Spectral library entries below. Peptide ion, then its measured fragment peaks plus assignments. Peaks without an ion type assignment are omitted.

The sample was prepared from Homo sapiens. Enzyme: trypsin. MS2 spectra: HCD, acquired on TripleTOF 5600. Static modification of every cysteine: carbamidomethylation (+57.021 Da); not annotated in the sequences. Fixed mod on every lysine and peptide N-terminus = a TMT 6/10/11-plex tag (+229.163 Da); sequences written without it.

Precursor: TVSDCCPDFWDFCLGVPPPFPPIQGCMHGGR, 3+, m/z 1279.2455
110.0710	12	imm H
120.0805	74	imm F
133.0428	19	imm C(cam)
159.0913	32	imm W
167.1177	21	PP-CO internal
175.1185	10	y1
195.1124	26	PP internal
213.0866	42	PD internal
217.1332	26	PF-CO internal
230.1700	34	tag ion
245.1284	17	PF internal
246.1272	16	CL-CO internal
274.1219	11	CL internal
289.1619	9	y3
302.1136	16	WD internal
303.2233	12	a1
308.1060	10	FC internal
308.1970	11	PPI internal
331.1437	12	CLG internal
331.2180	38	b1
342.1814	27	PPF internal
360.1555	17	PDF internal
373.1176	12	CPD internal
402.2920	14	a2
426.2199	14	y4
430.2864	40	b2
436.2556	15	PPIQ internal
439.2345	29	PPPF internal
449.1827	13	DFW internal
517.3198	23	b3
556.7611	16	y10^2
605.2850	70	y11^2
632.3459	100	b4
661.2620	18	PDFWD internal
764.3818	21	a5
774.3157	29	y7
775.8710	12	y14^2
792.3763	47	b5
902.3719	35	y8
924.4109	71	a6
952.4067	99	b6
1015.4547	12	y9
1112.5087	46	y10
1164.4852	95	b8
1192.5327	32	y11-NH3
1209.5601	83	y11
1283.5574	15	a9
1311.5516	33	b9
1356.6267	13	y12
1453.6753	37	y13
1550.7306	16	y14
1612.6554	14	b11
1647.7819	35	y15
Estimated confidence: 99%

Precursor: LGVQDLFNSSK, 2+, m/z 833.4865
120.0805	19	imm F
230.1703	100	tag ion
315.2601	8	a1
343.2555	11	b1
376.2773	20	y1
400.2771	13	b2
463.3108	7	y2
471.3502	9	a3
499.3458	6	b3
550.3438	6	y3
664.3858	6	y4
742.4338	25	b5
855.5137	4	b6
924.5435	4	y6
1039.5701	4	y7
Estimated confidence: 99%

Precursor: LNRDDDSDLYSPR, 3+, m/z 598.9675
112.0869	9	imm R-NH3
136.0757	44	imm Y
158.0924	16	y1-NH3
175.1189	44	y1
230.1703	100	tag ion
255.1456	34	y2-NH3
272.1727	13	y2
315.2610	8	a1
342.1819	7	y3-NH3
343.2559	9	b1
359.2086	12	y3
364.7162	7	b4^2
422.2312	14	b5^2
457.2983	11	b2
479.7447	16	b6^2
522.2684	12	y4
580.7750	53	b8^2
635.3528	21	y5
711.4055	6	b4-NH3
837.4137	8	y7
952.4484	5	y8
1143.5199	7	b8-NH3
1160.5391	10	b8
Estimated confidence: 99%

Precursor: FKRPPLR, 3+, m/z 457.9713
112.0868	8	imm R-NH3
157.1084	9	y1-H2O
158.0923	12	y1-NH3
175.1189	73	y1
230.1704	100	tag ion
367.7541	11	b2^2
437.2912	42	b3-NH3^2
452.2981	39	p-NH3^3
465.2857	11	y4-NH3
482.3114	28	y4
485.8169	7	b4-NH3^2
Estimated confidence: 90%